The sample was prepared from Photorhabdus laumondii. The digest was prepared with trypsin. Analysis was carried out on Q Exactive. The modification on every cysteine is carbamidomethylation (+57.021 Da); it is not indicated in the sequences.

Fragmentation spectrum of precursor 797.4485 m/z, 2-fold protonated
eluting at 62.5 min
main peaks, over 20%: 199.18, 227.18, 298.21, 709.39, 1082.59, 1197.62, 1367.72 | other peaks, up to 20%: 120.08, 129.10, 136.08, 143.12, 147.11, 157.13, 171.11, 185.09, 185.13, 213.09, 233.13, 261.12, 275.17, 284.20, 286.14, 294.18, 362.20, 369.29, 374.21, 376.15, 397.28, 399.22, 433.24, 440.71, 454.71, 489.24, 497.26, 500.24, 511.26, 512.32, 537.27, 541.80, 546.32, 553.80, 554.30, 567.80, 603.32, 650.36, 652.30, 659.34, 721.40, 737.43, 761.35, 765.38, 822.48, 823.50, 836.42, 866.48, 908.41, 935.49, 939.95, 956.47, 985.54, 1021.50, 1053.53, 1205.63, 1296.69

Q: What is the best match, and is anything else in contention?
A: IIAVDPYIYIASGAK, 99%

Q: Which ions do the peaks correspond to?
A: y1-H2O = 129.10, immonium Y = 136.08, AV-CO internal = 143.12, y1 = 147.11, IA-CO internal = 157.13, AV internal = 171.11, DP-CO internal = 185.09, IA internal = 185.13, a2 = 199.18, DP internal = 213.09, b2 = 227.18, PY-CO internal = 233.13, PY internal = 261.12, y3 = 275.17, IAV internal = 284.20, AVD internal = 286.14, b3 = 298.21, y4 = 362.20, a4 = 369.29, PYI internal = 374.21, DPY internal = 376.15, b4 = 397.28, IAVD internal = 399.22, y5 = 433.24, DPYI internal = 489.24, PYIY internal = 537.27, y10 2+ = 541.80, y6 = 546.32, PYIYI internal = 650.36, y7 = 709.39, PYIYIA internal = 721.40, y9 = 985.54, y10 = 1082.59, y11 = 1197.62, y12 = 1296.69, y13 = 1367.72

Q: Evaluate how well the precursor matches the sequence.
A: The theoretical m/z is 797.4480, which gives an error of +0.7 ppm.